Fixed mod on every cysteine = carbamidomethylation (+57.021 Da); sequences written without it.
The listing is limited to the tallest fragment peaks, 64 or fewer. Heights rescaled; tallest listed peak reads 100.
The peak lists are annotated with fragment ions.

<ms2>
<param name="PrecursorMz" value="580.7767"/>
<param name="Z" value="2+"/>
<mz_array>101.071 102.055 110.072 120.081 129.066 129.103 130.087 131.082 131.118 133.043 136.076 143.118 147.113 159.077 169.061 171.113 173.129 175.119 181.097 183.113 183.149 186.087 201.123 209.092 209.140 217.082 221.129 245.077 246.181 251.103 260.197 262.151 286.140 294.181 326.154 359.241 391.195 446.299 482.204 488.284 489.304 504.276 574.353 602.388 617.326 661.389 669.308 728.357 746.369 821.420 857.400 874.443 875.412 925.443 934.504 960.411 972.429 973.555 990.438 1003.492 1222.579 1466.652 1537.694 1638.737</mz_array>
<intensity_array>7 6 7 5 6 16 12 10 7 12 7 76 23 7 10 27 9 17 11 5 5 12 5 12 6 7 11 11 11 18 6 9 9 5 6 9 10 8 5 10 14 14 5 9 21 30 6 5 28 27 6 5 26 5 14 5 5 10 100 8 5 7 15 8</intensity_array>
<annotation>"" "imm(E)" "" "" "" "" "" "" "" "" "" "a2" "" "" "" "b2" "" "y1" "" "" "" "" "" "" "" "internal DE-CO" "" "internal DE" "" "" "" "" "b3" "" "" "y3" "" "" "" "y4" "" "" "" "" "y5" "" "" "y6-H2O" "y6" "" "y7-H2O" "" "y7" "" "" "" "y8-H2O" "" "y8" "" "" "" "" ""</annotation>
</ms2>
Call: AVDEEEEALR (prob. 99%)
Chemical formula: C47H77N13O21
Share of listed intensity explained: 44%
Backbone bonds with an ion: 7 of 9
From protein: Uncharacterized protein (Tb11.01.1390, Q383W6)
Protein positions: 211-220
Precursor neutral mass: 1159.539 Da
Order not fixed by the main ion series: A1-V2, A8-L9

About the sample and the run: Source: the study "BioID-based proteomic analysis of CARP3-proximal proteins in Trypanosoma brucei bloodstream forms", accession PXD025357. This one is from Trypanosoma brucei. Experimental condition: material: cells; time: bloodstream form. Enzyme: trypsin. The mass spectrometer was Q Exactive. The peak lists were processed by MaxQuant, which moves fragments of known charge to their 1+ m/z.